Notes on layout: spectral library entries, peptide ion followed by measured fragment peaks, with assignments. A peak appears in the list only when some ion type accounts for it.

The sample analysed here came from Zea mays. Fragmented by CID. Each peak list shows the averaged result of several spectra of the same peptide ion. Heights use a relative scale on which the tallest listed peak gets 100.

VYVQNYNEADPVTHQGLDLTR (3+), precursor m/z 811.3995
235.137 / 30 <a2+>
263.135 / 24 <b2+>
362.208 / 14 <b3+>
520.763 / 10 <y9++>
604.293 / 11 <b5+>
618.832 / 85 <y11++>
674.380 / 30 <y6+>
676.343 / 16 <y12++>
711.855 / 14 <y13++>
712.364 / 15 <y13++ iso1>
724.011 / 77 <y19+++>
776.384 / 14 <y14++>
778.367 / 24 <y20+++>
805.711 / 20 <precursor-NH3+++>
807.357 / 19 <b14-NH3++>
815.893 / 18 <b14++>
833.403 / 66 <y15++>
914.933 / 54 <y16++>
971.959 / 74 <y17++>
1027.495 / 13 <y18-NH3++>
1035.990 / 58 <y18++>
1077.017 / 11 <y19-NH3++>
1085.515 / 100 <y19++>
1196.519 / 11 <b10+>
Confidence: 99%